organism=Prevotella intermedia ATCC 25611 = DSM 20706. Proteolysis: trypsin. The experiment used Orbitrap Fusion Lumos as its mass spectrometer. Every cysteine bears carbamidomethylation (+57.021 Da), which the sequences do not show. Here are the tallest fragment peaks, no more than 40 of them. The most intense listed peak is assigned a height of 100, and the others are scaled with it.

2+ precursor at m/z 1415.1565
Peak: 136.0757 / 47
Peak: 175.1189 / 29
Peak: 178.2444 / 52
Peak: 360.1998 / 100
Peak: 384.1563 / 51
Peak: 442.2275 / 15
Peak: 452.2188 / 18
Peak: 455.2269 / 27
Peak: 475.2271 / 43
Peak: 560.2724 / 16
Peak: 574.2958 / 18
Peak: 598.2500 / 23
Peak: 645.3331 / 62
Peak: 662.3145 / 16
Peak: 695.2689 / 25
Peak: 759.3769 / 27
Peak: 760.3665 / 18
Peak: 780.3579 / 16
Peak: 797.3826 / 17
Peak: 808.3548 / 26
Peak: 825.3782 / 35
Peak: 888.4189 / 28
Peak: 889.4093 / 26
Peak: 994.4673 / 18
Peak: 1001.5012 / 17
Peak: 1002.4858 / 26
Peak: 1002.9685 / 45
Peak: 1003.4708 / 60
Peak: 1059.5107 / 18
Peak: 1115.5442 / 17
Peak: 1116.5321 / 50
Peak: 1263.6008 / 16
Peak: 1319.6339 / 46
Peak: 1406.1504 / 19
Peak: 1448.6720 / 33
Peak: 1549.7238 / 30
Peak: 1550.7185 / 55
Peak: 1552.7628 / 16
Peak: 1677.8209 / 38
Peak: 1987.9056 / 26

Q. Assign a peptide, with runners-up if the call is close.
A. YGYVDNLPN[Deamidated]DKTEGFNIENAVDANR
Probability: 90%
Not ruled out: none

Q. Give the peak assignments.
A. 175.12 -> y(1)+; 360.20 -> y(3)+; 475.23 -> y(4)+; 574.30 -> y(5)+; 645.33 -> y(6)+; 759.38 -> y(7)+; 888.42 -> y(8)+; 1001.50 -> y(9)+; 1115.54 -> y(10)+; 1319.63 -> y(12)+; 1448.67 -> y(13)+; 1549.72 -> y(14)+; 1677.82 -> y(15)+; 1002.97 -> y(18)++; 1059.51 -> y(19)++; 1116.53 -> y(20)++; 384.16 -> b(3)+; 598.25 -> b(5)+; 825.38 -> b(7)+; 1987.91 -> y(18)-NH3+; 695.27 -> b(6)-NH3+; 808.35 -> b(7)-NH3+; 797.38 -> a(7)+; 1406.15 -> precursor-H2O++; 442.23 -> internal VDNL; 136.08 -> imm(Y); 1003.47 -> y(18)++ M+1; 1550.72 -> y(14)+ M+1

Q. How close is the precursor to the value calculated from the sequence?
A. With a calculated m/z of 1415.1517, the error comes to +3.4 ppm.

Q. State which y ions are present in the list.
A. y1, y3, y4, y5, y6, y7, y8, y9, y10, y12, y13, y14, y15, y18, y19 and y20.